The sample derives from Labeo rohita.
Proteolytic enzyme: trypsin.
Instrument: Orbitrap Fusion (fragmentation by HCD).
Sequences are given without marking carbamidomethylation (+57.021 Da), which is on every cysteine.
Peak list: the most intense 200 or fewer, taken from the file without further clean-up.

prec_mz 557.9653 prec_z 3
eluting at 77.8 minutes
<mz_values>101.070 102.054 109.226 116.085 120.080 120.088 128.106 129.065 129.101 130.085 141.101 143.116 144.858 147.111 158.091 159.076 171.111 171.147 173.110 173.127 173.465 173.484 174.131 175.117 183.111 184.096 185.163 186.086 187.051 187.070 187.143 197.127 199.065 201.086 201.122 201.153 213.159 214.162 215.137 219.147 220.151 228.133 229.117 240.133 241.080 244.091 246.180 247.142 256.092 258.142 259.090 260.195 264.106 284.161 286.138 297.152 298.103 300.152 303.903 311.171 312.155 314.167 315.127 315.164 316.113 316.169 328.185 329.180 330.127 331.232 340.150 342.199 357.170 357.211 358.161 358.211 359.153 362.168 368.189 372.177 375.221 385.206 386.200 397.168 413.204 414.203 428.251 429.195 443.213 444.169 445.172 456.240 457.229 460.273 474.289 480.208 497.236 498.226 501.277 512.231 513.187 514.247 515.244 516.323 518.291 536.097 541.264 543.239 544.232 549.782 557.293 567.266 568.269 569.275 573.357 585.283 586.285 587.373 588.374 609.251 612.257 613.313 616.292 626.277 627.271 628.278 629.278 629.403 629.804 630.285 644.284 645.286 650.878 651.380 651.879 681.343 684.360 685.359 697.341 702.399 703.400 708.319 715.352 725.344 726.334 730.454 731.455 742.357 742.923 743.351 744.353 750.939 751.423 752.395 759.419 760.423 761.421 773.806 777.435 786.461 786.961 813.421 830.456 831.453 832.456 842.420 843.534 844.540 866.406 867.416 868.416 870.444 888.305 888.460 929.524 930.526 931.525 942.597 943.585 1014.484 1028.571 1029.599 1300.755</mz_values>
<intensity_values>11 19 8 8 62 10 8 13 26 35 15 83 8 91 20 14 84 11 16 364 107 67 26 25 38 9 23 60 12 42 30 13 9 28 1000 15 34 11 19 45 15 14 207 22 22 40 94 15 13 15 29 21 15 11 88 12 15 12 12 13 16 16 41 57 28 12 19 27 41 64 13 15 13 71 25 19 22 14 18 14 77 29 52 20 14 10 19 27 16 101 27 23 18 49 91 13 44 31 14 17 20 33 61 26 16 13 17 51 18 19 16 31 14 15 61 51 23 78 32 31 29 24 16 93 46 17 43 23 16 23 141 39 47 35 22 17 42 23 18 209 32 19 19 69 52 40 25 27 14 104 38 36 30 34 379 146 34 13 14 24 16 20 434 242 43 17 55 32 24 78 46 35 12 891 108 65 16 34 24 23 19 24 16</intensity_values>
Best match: SINAEEVVAGDLVEVK (prob. 99%)
PTMs: none; Monoisotopic mass: 1670.8727 Da; Precursor mass error: +0.8 ppm; Intensity explained: 59%; Neutral mass: 1670.874 Da
Peak identities: 101.070 internal AG-28; 102.054 imm E; 129.065 internal AG; 129.101 y1-18; 130.085 y1-17; 147.111 y1; 158.091 internal NA-28; 173.127 a2; 174.131 a2 isotope; 183.111 b2-18; 185.163 internal LV-28; 186.086 internal NA; 201.086 internal AE; 201.122 b2; 213.159 internal LV; 214.162 internal LV isotope; 228.133 internal IN; 229.117 internal EV; 241.080 internal EE-18; 244.091 internal AGD; 246.180 y2; 259.090 internal EE; 286.138 internal GDL; 297.152 b3-18; 315.127 internal NAE; 315.164 b3; 316.169 b3 isotope; 328.185 internal EVV; 330.127 internal AEE; 340.150 internal EEV-18; 342.199 internal LVE; 357.211 y3-18; 358.161 internal EEV; 358.211 y3-18 isotope; 368.189 b4-18; 375.221 y3; 385.206 internal GDLV; 386.200 b4; 429.195 internal AEEV; 444.169 internal NAEE; 445.172 internal NAEE isotope; 457.229 internal EEVV; 474.289 y4; 497.236 b5-18; 515.244 b5; 587.373 y5; 588.374 y5 isotope; 616.292 a6; 626.277 b6-18; 644.284 b6; 645.286 b6 isotope; 702.399 y6; 703.400 y6 isotope; 715.352 a7; 725.344 b7-18; 743.351 b7; 744.353 b7 isotope; 759.419 y7; 760.423 y7 isotope; 761.421 y7 2nd isotope; 830.456 y8; 831.453 y8 isotope; 832.456 y8 2nd isotope; 842.420 b8; 929.524 y9; 930.526 y9 isotope; 931.525 y9 2nd isotope
Probable second peptide in the scan: VASITEQVLTLVNKR (3+, m/z 557.67): 171.111 b2; 175.117 y1; 258.142 b3; 516.323 y4; 629.403 y5; 730.454 y6; 843.534 y7; 942.597 y8; 1300.755 y11